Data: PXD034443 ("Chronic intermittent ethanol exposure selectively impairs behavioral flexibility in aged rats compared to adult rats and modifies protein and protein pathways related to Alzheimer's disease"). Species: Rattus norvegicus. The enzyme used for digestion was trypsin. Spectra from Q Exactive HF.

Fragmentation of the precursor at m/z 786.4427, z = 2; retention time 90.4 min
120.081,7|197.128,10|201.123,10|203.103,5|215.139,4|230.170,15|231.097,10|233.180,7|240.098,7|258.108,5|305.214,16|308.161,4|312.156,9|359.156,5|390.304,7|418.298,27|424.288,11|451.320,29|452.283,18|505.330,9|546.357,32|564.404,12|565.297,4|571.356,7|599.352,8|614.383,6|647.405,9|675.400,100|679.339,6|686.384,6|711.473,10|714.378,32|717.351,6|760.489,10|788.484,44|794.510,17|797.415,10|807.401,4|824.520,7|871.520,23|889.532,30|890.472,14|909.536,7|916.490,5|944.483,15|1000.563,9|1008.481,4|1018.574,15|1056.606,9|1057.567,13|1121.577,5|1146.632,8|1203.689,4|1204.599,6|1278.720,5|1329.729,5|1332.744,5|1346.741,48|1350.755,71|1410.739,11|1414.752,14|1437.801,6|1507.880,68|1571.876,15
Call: [TMTpro]-FFDM[Oxidation]FLK[TMTpro]
P(correct): 99%
Runners-up: none close
Modified residues: a TMTpro tag on the N-terminus, oxidation on M4 and a TMTpro tag on K7 | Precursor mass error: -0.4 ppm | Matched intensity: 26% | Bonds covered: 6 of 6 | Observed mass: 1570.871 Da | Residues the ladder does not order: none
Assigned peaks: [(120.081, "imm. F"), (305.214, "tag ion"), (424.288, "a1"), (451.320, "y1"), (452.283, "b1"), (564.404, "y2"), (571.356, "a2"), (599.352, "b2"), (686.384, "a3"), (711.473, "y3"), (714.378, "b3"), (794.510, "y4-CH4SO"), (797.415, "b4-CH4SO"), (909.536, "y5-CH4SO"), (944.483, "b5-CH4SO"), (1008.481, "b5"), (1056.606, "y6-CH4SO"), (1057.567, "b6-CH4SO"), (1571.876, "prec")]